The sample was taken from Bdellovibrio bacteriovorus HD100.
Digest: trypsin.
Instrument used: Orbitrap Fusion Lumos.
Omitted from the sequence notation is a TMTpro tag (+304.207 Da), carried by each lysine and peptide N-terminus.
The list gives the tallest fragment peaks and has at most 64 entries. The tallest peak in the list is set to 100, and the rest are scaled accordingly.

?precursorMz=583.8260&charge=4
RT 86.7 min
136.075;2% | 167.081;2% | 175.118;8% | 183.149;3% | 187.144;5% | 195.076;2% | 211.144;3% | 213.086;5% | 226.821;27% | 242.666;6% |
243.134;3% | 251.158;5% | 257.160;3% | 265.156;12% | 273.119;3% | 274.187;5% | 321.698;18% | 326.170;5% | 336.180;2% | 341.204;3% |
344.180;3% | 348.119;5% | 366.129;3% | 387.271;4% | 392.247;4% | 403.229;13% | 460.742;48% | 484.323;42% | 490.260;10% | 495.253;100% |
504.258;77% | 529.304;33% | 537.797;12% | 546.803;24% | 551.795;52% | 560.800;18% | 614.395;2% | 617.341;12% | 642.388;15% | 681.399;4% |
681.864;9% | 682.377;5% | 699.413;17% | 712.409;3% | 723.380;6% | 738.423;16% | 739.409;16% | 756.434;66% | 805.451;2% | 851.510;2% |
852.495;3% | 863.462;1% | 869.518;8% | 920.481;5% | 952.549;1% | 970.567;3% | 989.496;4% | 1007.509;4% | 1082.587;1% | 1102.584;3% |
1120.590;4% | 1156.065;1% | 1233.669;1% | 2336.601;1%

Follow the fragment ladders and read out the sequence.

The precursor's neutral mass is 2331.275 Da, given m/z 583.8260 and charge 4+.

Start at 19.018 (water plus a proton) and follow the y series from the C-terminus:
y1 175.118: +156.100 = R
y2 274.187: +99.069 = V
y3 387.271: +113.084 = L/I
y4 484.323: +97.052 = P
y6 699.413: +215.090 = a gap consistent with N + T, or Q + S
y7 756.434: +57.021 = G
y8 869.518: +113.084 = L/I
y9 970.567: +101.049 = T
Whole peptide (MH+) minus the last y ion: 1361.72 = an unresolved gap

For the b series, read from the N-terminus and start from a proton (1.007):
b1 392.247: +391.240 = S with the terminal +304.21
b2 529.304: +137.057 = H
b3 642.388: +113.084 = L/I
b4 805.451: +163.063 = Y
b5 920.481: +115.030 = D
b6 1007.509: +87.028 = S
b7 1120.590: +113.081 = L/I
b8 1233.669: +113.079 = L/I

Between the cleavages of b 1233.669 and y 970.567, by the precursor mass: 129.05 = E

These singly charged ions give only part of the sequence: SHLYDSLLETLG[215.090 Da]PLVR. Each L may be isoleucine.

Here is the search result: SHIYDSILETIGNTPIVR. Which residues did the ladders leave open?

The gap of 215.090 is NT, calculated 215.091.
The whole peptide comes to 2331.276 Da, against 2331.275 measured.

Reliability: secure
Annotated peaks: immonium Y = 136.075; y1 = 175.118; internal PI-CO = 183.149; internal PI = 211.144; y4^2 = 242.666; internal LE = 243.134; y2-NH3 = 257.160; b2^2 = 265.156; internal GNT = 273.119; y2 = 274.187; b3^2 = 321.698; internal LET-H2O = 326.170; y6-H2O^2 = 341.204; internal LET = 344.180; internal YDS-H2O = 348.119; internal YDS = 366.129; y3 = 387.271; b1 = 392.247; b4^2 = 403.229; b5^2 = 460.742; y4 = 484.323; b6-H2O^2 = 495.253; b6^2 = 504.258; b2 = 529.304; b7-H2O^2 = 551.795; b7^2 = 560.800; a3 = 614.395; b8^2 = 617.341; b3 = 642.388; y6-H2O = 681.399; b9^2 = 681.864; y6 = 699.413; b10-H2O^2 = 723.380; y7-H2O = 738.423; y7-NH3 = 739.409; y7 = 756.434; b4 = 805.451; y8-H2O = 851.510; y8-NH3 = 852.495; y8 = 869.518; b5 = 920.481; y9-H2O = 952.549; y9 = 970.567; b6-H2O = 989.496; b6 = 1007.509; y10-NH3 = 1082.587; b7-H2O = 1102.584; b7 = 1120.590; b8 = 1233.669